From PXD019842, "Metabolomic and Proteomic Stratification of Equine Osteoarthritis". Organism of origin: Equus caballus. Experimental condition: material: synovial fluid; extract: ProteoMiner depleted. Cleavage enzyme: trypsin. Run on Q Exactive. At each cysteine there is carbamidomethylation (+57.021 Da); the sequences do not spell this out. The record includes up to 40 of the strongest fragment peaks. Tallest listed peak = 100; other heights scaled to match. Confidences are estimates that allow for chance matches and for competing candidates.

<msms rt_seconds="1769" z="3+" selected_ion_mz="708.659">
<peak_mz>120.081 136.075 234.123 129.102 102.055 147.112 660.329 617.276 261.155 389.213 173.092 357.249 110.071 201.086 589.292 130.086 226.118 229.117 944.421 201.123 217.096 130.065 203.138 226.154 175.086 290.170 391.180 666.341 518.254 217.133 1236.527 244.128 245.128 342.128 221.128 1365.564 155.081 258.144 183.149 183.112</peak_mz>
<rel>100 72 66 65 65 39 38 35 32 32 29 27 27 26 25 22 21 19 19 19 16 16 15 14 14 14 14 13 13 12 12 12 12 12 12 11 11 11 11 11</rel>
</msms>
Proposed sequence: NFFTRYDYEEVAAEGANK (high)
Calculated monoisotopic mass: 2122.9596 Da
Cleavages seen: 9 of 17
Protein: Phosphoglucomutase-1 (PGM1, F6X8Q2)
Location: 423-440
Peak annotations:
m/z 102.055: immonium E
m/z 120.081: immonium F
m/z 129.102: y1-H2O+
m/z 130.086: y1-NH3+
m/z 136.075: immonium Y
m/z 147.112: y1+
m/z 173.092: int AE-CO
m/z 201.086: int AE
m/z 201.123: int EV-CO
m/z 229.117: int EV
m/z 234.123: a2+
m/z 244.128: y2-NH3+
m/z 261.155: y2+
m/z 389.213: y4+
m/z 518.254: y5+
m/z 589.292: y6+
m/z 660.329: y7+
m/z 944.421: b7+
m/z 1236.527: b9+
m/z 1365.564: b10+